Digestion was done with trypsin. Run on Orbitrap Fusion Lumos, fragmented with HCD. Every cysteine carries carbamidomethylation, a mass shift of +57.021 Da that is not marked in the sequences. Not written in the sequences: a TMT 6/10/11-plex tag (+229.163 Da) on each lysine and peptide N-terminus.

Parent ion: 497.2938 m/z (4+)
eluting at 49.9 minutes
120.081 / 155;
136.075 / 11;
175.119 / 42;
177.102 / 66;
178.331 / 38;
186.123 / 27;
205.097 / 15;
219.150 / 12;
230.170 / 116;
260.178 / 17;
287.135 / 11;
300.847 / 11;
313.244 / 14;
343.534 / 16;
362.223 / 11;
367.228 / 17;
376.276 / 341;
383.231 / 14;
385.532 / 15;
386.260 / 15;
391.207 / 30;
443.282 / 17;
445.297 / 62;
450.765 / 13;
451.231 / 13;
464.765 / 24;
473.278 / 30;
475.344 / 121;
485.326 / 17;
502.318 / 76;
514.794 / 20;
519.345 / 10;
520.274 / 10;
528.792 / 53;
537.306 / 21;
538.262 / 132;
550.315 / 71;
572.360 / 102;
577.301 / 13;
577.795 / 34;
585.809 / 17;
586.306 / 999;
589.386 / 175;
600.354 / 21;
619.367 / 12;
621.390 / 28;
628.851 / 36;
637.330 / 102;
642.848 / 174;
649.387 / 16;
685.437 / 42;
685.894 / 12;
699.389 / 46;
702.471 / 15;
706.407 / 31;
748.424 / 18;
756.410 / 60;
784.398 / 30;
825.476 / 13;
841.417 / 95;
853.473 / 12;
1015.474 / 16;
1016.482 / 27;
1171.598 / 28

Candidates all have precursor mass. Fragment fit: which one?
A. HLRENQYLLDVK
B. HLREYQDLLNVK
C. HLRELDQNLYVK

(B)
Matched b and y ions per candidate: 6 for A, 14 for B and 5 for C.

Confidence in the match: secure
Annotated peaks: imm. Y at 136.075 | cleaved tag at 230.170 | b1 at 367.228 | y1 at 376.276 | b4++ at 383.231 | b7+++ at 391.207 | b5++ at 464.765 | y2 at 475.344 | b6-NH3++ at 520.274 | b6++ at 528.792 | y3-NH3 at 572.360 | b7-H2O++ at 577.301 | b7-NH3++ at 577.795 | b7++ at 586.306 | y3 at 589.386 | b8++ at 642.848 | y4-NH3 at 685.437 | b9++ at 699.389 | y4 at 702.471 | b4-NH3 at 748.424 | b10++ at 756.410 | b7 at 1171.598